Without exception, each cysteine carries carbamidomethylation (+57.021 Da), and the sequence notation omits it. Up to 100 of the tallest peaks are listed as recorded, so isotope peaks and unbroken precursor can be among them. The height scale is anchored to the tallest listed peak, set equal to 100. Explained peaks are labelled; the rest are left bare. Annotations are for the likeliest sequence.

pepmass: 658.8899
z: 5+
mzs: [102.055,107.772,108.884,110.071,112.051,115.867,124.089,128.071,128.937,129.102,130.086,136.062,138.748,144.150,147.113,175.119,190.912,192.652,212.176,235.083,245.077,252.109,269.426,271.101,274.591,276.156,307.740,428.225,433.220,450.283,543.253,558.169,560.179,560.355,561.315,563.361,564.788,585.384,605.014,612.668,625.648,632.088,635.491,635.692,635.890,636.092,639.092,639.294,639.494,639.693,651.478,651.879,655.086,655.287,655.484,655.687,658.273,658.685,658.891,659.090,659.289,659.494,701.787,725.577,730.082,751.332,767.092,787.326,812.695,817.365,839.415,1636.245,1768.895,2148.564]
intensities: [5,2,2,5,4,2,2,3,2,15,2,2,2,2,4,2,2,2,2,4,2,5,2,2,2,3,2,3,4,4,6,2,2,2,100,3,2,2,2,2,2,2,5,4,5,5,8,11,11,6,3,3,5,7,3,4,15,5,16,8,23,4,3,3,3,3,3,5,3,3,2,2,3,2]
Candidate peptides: unknown

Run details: The sample under study is from Homo sapiens. Sample conditions: material: cultured cells (cell line). Source instrument: Q Exactive HF.